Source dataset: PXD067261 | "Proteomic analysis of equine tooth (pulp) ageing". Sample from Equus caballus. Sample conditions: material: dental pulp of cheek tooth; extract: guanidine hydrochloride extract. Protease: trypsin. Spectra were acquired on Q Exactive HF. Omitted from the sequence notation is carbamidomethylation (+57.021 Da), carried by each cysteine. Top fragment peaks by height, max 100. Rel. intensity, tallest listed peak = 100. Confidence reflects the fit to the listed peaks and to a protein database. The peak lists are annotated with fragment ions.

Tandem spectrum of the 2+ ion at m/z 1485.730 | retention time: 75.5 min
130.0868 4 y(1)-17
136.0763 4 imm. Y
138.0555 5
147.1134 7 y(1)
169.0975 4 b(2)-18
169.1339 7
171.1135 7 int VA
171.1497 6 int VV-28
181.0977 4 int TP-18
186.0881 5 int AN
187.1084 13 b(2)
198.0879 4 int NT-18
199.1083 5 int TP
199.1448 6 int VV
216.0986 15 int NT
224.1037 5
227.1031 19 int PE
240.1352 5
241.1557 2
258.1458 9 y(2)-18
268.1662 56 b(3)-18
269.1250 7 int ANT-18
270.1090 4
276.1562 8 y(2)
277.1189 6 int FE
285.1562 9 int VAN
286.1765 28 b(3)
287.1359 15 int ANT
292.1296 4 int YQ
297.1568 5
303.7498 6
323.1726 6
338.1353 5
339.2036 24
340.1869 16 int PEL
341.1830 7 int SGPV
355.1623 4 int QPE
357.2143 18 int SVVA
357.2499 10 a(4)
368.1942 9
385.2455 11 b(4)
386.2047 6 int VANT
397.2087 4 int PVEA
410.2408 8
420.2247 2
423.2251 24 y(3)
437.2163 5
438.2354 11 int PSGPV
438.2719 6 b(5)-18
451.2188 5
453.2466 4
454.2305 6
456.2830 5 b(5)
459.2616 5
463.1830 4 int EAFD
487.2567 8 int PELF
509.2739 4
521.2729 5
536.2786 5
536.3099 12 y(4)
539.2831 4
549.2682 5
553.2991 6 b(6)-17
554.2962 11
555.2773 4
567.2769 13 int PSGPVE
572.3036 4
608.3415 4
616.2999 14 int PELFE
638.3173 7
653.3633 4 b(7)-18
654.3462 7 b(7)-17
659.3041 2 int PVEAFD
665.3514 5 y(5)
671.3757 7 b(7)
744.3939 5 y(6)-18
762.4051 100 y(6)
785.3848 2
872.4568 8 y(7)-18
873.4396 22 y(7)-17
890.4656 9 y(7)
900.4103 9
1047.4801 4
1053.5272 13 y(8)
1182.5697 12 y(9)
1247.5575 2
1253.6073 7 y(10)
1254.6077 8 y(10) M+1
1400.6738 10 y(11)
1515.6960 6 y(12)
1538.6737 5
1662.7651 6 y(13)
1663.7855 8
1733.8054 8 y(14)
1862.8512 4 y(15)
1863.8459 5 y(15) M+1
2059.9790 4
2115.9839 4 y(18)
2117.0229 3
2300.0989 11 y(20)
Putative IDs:
1. VSVVANTPSGPVEAFDFAEYQPELFEK [secure]
Chemical formula: C137H200N30O44; Calculated mass: 2969.4335 Da; Bond coverage: 21 of 26; Source protein: Collagen alpha-3(VI) chain (COL6A3, A0A5F5PTP6); Protein positions: 1993-2019; Observed mass: 2969.445 Da; Residues whose order the peaks leave open: V1-S2, N6-T7, P8-S9, G10-V12